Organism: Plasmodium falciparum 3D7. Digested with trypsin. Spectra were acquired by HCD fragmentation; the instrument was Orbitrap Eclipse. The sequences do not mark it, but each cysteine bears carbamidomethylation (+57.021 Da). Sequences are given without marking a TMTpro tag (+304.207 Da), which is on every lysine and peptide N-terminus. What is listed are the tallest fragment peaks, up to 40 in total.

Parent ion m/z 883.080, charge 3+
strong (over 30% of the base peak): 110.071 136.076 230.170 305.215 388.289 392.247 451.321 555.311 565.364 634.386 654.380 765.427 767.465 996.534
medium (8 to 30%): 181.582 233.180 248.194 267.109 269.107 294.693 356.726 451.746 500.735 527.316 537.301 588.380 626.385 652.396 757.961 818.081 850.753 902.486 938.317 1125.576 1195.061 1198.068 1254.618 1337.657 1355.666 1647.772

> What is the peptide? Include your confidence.
SYVLNDEETYEHMS[Phospho]NK - confident, 99%

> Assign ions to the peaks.
110.071 (H immonium); 136.076 (Y immonium); 267.109 (int(EH)); 269.107 (int(HM)); 305.215 (cleaved tag); 392.247 (b1); 451.321 (y1); 451.746 (y5-H3PO4(2+)); 500.735 (y5(2+)); 527.316 (a2); 537.301 (b2-H2O); 555.311 (b2); 565.364 (y2); 626.385 (a3); 634.386 (y3-H3PO4); 654.380 (b3); 765.427 (y4-H3PO4); 767.465 (b4); 902.486 (y5-H3PO4); 996.534 (b6); 1125.576 (b7); 1254.618 (b8); 1337.657 (b9-H2O); 1355.666 (b9); 1647.772 (b11)

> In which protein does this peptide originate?
Uncharacterized protein (PF3D7_0310900, O77357), residues 450 to 465.

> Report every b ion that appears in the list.
b1, b2, b3, b4, b6, b7, b8, b9 and b11.

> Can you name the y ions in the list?
y1, y2 and y5.

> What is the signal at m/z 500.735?
You are looking at y5(2+) at m/z 500.735, which corresponds to the last 5 residues (HMSNK), charge 2+.